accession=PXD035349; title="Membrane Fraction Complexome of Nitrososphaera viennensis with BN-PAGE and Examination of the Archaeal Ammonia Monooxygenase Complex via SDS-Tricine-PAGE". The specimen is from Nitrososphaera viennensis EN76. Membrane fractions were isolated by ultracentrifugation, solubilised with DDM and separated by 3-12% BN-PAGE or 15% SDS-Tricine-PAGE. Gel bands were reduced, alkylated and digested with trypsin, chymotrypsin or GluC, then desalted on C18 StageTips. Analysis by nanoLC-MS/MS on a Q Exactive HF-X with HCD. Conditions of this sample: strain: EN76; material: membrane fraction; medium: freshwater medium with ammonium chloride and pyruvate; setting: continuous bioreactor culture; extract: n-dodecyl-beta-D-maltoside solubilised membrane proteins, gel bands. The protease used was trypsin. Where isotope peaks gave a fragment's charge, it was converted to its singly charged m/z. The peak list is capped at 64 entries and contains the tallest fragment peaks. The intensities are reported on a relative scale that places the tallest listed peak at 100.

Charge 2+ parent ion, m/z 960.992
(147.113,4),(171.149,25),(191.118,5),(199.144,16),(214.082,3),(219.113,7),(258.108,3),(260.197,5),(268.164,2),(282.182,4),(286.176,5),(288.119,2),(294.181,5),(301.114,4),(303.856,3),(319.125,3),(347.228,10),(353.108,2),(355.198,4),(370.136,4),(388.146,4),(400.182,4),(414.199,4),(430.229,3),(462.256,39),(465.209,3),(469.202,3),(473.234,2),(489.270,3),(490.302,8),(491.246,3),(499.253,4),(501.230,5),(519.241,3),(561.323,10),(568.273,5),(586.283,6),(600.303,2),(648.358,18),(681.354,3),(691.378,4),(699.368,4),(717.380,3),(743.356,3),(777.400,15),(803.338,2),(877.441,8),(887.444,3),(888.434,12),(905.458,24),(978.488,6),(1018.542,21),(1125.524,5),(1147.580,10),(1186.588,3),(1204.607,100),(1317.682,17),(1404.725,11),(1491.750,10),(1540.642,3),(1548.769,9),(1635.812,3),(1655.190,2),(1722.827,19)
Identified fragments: 147.113 (y1 +K) | 260.197 (y2 +L) | 347.228 (y3 +S) | 462.256 (y4 +N[+0.9840]) | 561.323 (y5 +V) | 648.358 (y6 +S) | 777.400 (y7 +E) | 905.458 (y8 +Q) | 1018.542 (y9 +I) | 1147.580 (y10 +E) | 1204.607 (y11 +G) | 1317.682 (y12 +I) | 1404.725 (y13 +S) | 1491.750 (y14 +S) | 1548.769 (y15 +G) | 1635.812 (y16 +S) | 1722.827 (y17 +S) | 199.144 (b2 +VV) | 286.176 (b3 +S) | 430.229 (b5 +SG) | 717.380 (b8 +SSI) | 887.444 (y8-H2O) | 888.434 (y8-NH3) | 1186.588 (y11-H2O) | 268.164 (b3-H2O) | 355.198 (b4-H2O) | 499.253 (b6-H2O) | 586.283 (b7-H2O) | 699.368 (b8-H2O) | 171.149 (a2) | 258.108 (internal QE) | 319.125 (internal SSGS)
Match: VVSSGSSIGEIQESVN[+0.9840]SLK (firm)
PTMs: deamidation on N16
Formula: C80H137N21O33
Calculated mass: 1919.9688 Da
Explained intensity: 77%
Bond coverage: 17 of 18
Protein's organism: Nitrososphaera viennensis
Neutral mass: 1919.969 Da